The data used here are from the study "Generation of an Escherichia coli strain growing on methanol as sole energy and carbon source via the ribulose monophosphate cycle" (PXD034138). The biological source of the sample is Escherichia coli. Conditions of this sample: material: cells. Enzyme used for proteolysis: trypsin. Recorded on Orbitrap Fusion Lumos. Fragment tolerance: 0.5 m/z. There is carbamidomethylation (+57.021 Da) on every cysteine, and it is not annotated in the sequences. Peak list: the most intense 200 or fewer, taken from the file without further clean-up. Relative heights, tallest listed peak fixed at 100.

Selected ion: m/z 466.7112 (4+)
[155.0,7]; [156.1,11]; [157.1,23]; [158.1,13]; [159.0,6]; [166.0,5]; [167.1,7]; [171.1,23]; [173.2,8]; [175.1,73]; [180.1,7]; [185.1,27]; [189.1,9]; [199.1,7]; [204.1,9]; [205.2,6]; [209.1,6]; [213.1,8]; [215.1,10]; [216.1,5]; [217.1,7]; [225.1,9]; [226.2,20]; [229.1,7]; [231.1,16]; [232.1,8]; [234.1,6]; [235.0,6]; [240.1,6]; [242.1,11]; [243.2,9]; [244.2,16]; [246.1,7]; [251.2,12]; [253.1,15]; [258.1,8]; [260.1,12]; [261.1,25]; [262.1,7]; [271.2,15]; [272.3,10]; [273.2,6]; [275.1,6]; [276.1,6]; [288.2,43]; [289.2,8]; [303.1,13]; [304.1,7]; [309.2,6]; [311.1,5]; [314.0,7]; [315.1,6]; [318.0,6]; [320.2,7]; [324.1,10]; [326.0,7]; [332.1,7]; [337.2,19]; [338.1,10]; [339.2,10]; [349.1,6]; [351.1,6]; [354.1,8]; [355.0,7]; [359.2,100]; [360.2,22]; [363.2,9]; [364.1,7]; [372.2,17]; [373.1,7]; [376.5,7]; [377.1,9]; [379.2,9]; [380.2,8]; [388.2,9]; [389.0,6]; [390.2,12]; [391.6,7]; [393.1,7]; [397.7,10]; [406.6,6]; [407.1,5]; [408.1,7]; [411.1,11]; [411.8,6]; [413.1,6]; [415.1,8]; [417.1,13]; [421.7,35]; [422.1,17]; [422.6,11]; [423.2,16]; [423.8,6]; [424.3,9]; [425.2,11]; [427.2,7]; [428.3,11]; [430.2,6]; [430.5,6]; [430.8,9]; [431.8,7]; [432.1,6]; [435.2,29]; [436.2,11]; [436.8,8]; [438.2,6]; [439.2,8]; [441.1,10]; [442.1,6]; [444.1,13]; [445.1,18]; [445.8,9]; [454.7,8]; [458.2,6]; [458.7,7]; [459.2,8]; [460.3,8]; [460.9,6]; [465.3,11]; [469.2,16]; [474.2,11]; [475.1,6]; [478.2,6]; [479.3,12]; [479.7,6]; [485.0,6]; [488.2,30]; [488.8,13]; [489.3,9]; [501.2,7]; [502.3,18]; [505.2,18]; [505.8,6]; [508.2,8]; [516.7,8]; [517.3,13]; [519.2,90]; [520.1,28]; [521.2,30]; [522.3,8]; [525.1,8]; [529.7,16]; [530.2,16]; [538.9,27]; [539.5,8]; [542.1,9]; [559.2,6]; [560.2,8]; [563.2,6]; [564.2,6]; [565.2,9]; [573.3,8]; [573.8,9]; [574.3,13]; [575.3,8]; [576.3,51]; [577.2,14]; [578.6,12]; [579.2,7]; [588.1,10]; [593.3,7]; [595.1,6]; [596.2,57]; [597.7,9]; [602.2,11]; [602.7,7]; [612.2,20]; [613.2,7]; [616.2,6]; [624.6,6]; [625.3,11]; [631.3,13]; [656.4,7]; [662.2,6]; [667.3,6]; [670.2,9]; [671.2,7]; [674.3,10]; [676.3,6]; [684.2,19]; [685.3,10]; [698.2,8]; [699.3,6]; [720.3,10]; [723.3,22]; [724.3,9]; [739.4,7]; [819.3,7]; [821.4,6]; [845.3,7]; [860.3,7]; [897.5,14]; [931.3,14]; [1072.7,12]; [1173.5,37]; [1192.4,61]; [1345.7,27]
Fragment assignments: 175.1 y1, 288.2 y2, 359.2 y3, 519.2 y4, 576.3 y5, 445.1 y8++, 320.2 b2, 435.2 b3, 595.1 b4, 723.3 b5, 860.3 b6, 430.8 b6++, 488.2 b7++, 538.9 b8++, 596.2 b9++, 1345.7 b11, 157.1 y1-H2O, 271.2 y2-NH3, 502.3 y4-NH3, 303.1 b2-NH3, 417.1 b3-H2O, 1173.5 b9-H2O, 360.2 y3 13C, 436.2 b3 13C, 520.1 y4 13C, 724.3 b5 13C
Proposed sequence: YRDCKHDTDPGCAIR
Conf.: 99%
Elemental formula: C75H118N26O26S2 | Calculated mass: 1862.8152 Da | Error: +0.3 ppm | Intensity explained: 32% | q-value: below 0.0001 | Protein: Small ribosomal subunit biogenesis GTPase RsgA (rsgA, Q8XDP1) | Residues: 299-313 | Species: Escherichia coli | Observed mass: 1862.816 Da